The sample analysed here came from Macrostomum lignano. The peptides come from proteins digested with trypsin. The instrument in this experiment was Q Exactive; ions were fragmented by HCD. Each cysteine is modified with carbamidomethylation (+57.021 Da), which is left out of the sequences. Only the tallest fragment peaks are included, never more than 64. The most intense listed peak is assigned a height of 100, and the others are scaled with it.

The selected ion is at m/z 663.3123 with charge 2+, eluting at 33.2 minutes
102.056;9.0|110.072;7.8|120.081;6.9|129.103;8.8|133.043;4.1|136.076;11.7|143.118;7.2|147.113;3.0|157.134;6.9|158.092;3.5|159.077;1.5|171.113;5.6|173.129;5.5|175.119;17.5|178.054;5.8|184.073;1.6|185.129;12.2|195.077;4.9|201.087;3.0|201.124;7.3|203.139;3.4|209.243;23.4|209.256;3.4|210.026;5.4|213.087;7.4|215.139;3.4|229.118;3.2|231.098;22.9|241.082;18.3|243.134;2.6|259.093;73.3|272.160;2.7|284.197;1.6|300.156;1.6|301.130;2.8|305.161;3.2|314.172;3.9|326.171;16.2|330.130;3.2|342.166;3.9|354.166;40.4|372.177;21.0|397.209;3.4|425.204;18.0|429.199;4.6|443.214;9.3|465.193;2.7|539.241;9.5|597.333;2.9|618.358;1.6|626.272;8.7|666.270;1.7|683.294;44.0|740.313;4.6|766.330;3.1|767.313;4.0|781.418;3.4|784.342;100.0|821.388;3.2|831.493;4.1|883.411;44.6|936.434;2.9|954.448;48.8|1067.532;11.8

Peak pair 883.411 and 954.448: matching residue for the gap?
The interval measures 71.037 and matches alanine (A), residue mass 71.037.

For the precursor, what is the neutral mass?
(m/z − 1.00728) × 2 = 1324.610 Da.

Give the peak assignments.
y1 +R = 175.119; y4 +GCF = 539.241; y5 +S = 626.272; y6 +G = 683.294; y7 +T = 784.342; y8 +V = 883.411; y9 +A = 954.448; y10 +I = 1067.532; b2 +EE = 259.093; b3 +I = 372.177; b4 +A = 443.214; y1-NH3 = 158.092; y2-NH3 = 305.161; y3-NH3 = 465.193; y6-NH3 = 666.270; y7-H2O = 766.330; y7-NH3 = 767.313; y9-H2O = 936.434; b2-H2O = 241.082; b3-H2O = 354.166; b4-H2O = 425.204; a1 = 102.056; a2 = 231.098; internal-AV-CO = 143.118; internal-IA-CO = 157.134; internal-TG = 159.077; internal-AV = 171.113; internal-VT-CO = 173.129; internal-IA = 185.129; internal-VT = 201.124; internal-EI-CO = 215.139; internal-EI = 243.134; internal-AVT = 272.160; internal-IAV = 284.197; internal-EIA = 314.172; imm(F) = 120.081; imm(C(cam)) = 133.043

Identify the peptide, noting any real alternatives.
EEIAVTGSGCFR
Reliability: 0.99

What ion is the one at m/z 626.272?
Ion y5 is the peak at m/z 626.272: the last 5 residues (SGCFR), charge 1+.

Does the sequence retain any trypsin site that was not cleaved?
Missed sites: 0.

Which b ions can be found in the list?
b2, b3 and b4.

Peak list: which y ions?
y1, y4, y5, y6, y7, y8, y9 and y10.